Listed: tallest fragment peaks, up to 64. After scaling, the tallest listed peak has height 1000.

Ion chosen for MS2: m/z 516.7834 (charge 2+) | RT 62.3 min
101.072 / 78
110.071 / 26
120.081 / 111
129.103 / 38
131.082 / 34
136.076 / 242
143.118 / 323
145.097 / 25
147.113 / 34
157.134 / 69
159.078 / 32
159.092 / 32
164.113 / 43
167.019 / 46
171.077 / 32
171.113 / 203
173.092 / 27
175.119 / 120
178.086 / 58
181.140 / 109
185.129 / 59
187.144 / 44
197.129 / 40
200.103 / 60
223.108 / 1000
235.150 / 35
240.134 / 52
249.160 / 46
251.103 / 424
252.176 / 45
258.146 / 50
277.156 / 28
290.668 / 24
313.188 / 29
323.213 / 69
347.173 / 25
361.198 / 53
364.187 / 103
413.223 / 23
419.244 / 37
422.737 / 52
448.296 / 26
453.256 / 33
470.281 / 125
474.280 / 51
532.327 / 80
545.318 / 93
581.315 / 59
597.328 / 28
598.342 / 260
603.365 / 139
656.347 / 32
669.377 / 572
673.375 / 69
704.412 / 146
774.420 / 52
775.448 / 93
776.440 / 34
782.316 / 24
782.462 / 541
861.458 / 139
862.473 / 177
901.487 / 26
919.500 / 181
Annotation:
| m/z | ion |
|---|---|
| 101.072 | imm. Q |
| 120.081 | imm. F |
| 136.076 | imm. Y |
| 157.134 | int LA-CO |
| 164.113 | y(1)-NH3 |
| 181.140 | y(1) |
| 185.129 | int LA |
| 200.103 | int AQ |
| 223.108 | a(2) |
| 235.150 | y(2)-NH3 |
| 249.160 | int YL-CO |
| 251.103 | b(2) |
| 252.176 | y(2) |
| 277.156 | int YL |
| 313.188 | int LAQ |
| 323.213 | y(3) |
| 347.173 | int AQF |
| 364.187 | b(3) |
| 453.256 | y(4)-NH3 |
| 470.281 | y(4) |
| 581.315 | y(5)-NH3 |
| 598.342 | y(5) |
| 669.377 | y(6) |
| 782.462 | y(7) |
Best candidate: SYLAQFAAR(+6) (0.99)
Elemental formula: C41[13C]6H71N13O13
Error: +2.6 ppm
Share of listed intensity explained: 60%
Cleavages seen: 7 of 8
Protein match: Eukaryotic translation initiation factor 4 gamma 2 (EIF4G2, P78344)
Precursor neutral mass: 1031.552 Da

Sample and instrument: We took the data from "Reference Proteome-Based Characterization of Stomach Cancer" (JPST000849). The sample under study is from Homo sapiens. Sample conditions: strain: SNU-1; material: cells; health: stomach cancer; fraction: fraction 7. The protein sample was treated with trypsin for digestion. Spectra from Q Exactive, fragmentation method HCD.